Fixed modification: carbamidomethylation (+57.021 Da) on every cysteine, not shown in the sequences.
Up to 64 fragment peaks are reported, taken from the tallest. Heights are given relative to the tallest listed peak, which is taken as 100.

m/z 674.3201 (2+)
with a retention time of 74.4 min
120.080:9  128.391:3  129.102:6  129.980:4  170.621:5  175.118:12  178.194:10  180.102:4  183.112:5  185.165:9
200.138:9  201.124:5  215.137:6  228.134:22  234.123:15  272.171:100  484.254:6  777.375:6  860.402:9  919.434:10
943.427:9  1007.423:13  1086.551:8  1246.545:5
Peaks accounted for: immonium F = 120.080, y1 = 175.118, a2 = 200.138, b2 = 228.134, y2 = 272.171, y4 = 484.254, y7 = 860.402, b8-H2O = 943.427, y8 = 1007.423
Peptide: INLM[Oxidation]DFNPDPR [secure]
PTMs: oxidation on M4 | Precursor error: -2.4 ppm | Share of listed intensity explained: 65% | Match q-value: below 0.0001 | Organism: Homo sapiens | Precursor neutral mass: 1346.626 Da | Order not shown by the fragments: I1-N2, D5-N7, P8-D9

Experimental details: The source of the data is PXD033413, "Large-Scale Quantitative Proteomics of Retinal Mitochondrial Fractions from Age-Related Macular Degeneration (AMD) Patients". Derived from Homo sapiens. Sample details: material: retinal pigment epithelium, organelle-enriched fraction; clinical group: early AMD (Minnesota Grading System stage 2). Peptides were produced with trypsin as the protease. Instrument of acquisition: Orbitrap Fusion Lumos.